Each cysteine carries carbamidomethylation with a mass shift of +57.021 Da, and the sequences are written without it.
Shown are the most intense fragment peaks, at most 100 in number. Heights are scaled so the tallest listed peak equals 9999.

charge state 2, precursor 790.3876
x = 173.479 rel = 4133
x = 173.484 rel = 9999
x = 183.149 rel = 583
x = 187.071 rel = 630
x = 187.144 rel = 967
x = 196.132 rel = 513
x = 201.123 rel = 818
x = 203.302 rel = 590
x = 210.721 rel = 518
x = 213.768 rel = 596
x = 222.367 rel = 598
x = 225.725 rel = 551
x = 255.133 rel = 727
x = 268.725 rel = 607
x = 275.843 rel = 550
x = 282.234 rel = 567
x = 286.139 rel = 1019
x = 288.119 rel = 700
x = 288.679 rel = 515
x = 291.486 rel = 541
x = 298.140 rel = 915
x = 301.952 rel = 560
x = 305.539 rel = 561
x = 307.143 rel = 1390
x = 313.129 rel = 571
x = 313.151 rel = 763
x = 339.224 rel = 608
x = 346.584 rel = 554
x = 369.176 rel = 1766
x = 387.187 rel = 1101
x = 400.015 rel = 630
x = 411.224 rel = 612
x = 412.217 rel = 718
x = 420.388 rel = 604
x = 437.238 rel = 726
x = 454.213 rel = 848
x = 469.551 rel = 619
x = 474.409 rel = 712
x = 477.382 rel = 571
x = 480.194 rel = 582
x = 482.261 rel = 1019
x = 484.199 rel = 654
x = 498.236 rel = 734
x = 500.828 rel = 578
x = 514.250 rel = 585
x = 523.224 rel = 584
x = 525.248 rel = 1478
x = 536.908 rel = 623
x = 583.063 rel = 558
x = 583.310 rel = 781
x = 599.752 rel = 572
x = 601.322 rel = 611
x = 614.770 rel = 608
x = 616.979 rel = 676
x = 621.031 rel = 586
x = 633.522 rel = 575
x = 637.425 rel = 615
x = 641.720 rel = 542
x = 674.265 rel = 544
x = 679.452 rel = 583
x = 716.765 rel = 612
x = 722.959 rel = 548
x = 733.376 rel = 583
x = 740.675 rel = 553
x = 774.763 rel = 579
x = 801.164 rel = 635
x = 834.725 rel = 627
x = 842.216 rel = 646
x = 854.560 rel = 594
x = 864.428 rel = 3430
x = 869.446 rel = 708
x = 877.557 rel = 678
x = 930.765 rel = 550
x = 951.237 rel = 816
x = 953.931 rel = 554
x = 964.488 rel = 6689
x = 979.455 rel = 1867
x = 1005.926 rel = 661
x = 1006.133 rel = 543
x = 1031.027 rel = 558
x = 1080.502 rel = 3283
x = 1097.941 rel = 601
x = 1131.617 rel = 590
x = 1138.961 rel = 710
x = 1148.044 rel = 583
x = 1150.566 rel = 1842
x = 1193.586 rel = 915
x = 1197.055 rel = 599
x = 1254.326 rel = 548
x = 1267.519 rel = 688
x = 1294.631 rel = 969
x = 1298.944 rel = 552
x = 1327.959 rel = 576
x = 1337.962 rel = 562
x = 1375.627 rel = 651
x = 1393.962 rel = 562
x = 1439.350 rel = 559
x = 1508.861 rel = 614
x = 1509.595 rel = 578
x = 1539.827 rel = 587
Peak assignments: 187.071: b2, 286.139: b3, 307.143: y2, 369.176: b4-H2O, 387.187: b4, 411.224: int(PLEA), 454.213: y3, 482.261: b5-H2O, 525.248: y4, 583.310: b6-H2O, 601.322: b6, 864.428: y7, 979.455: y8, 1080.502: y9, 1193.586: y10, 1294.631: y11
Match: ADVTLTDPLEAFCK
Certainty: 0.99
Close rivals: nothing close
Modifications: only the fixed ones
Formula: C69H110N16O24S
Monoisotopic mass: 1578.7600 Da
Bonds covered: 9 of 13

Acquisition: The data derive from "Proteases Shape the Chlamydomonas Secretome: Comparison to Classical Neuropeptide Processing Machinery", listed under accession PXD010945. Derived from Chlamydomonas reinhardtii. Sample details: material: soluble secretome of mating gametes; extract: SDS-PAGE gel slice, tryptic digest. The protein sample was treated with trypsin for digestion. Instrument and fragmentation method: Orbitrap Fusion, HCD.